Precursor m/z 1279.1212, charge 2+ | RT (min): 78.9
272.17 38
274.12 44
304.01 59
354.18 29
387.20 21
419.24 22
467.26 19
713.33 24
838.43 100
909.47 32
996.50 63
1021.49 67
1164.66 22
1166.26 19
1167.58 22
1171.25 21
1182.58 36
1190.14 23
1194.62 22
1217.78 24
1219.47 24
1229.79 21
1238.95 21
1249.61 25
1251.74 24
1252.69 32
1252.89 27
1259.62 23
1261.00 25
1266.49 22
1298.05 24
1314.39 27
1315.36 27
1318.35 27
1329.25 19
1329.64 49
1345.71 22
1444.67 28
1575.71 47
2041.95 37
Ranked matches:
1. LC(cam)LEPQQLMDFWSAPQGHFPR, 90%
Mods: carbamidomethylation on C2
Calculated monoisotopic mass: 2556.2042 Da
Error: +9.2 ppm
Intensity explained: 52%
Protein: NACHT, LRR and PYD domains-containing protein 13 (NLRP13, Q86W25)
Position in protein: 34-54
Observed mass: 2556.228 Da
Identified fragments:
- y2, 272.17
- y3, 419.24
- y7, 838.43
- y8, 909.47
- y9, 996.50
- y10, 1182.58
- y11, 1329.64
- y12, 1444.67
- y13, 1575.71
- y17, 2041.95
- y17 2+, 1021.49
- b2, 274.12
- b3, 387.20
- int PQQ, 354.18
- int PQQL, 467.26
- int PQQLMD, 713.33

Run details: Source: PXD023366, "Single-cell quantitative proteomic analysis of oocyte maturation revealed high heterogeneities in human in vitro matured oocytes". Sample from Homo sapiens. Single-cell label-free proteomics compared human oocytes at the germinal vesicle (immature) stage with metaphase II oocytes matured in vitro or in vivo, to describe protein changes during maturation and heterogeneity of in vitro matured oocytes. Several oocytes were often taken from the same donor. The sample: material: oocyte (single cell); time: metaphase II; treatment: in vitro maturation. The digesting enzyme was trypsin. The measurements used Q Exactive HF as the mass spectrometer and HCD for fragmentation.